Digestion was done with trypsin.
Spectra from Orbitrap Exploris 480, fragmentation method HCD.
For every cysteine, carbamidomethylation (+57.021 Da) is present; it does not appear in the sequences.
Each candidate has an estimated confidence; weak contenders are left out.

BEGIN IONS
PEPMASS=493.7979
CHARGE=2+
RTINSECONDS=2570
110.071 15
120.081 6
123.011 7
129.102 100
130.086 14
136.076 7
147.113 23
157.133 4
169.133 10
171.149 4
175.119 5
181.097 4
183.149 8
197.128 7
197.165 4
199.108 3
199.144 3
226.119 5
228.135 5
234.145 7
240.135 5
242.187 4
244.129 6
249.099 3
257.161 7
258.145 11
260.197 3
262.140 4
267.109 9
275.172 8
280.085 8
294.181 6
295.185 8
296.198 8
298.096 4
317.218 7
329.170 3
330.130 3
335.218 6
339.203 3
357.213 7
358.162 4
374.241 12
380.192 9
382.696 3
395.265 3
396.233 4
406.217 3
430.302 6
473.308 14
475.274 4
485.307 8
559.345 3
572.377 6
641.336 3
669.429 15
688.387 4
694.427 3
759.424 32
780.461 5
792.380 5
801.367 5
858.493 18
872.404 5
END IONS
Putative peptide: KVAEEIGLK (near certain, 99%)
Modified residues: none | Error: +0.5 ppm | Bond coverage: 8 of 8 | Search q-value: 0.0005 | Order not shown by the fragments: none
Fragment matches: 147.11 y1; 260.20 y2; 317.22 y3; 430.30 y4; 559.35 y5; 688.39 y6; 759.42 y7; 858.49 y8; 129.10 y1-H2O; 130.09 y1-NH3; 242.19 y2-H2O; 330.13 int AEE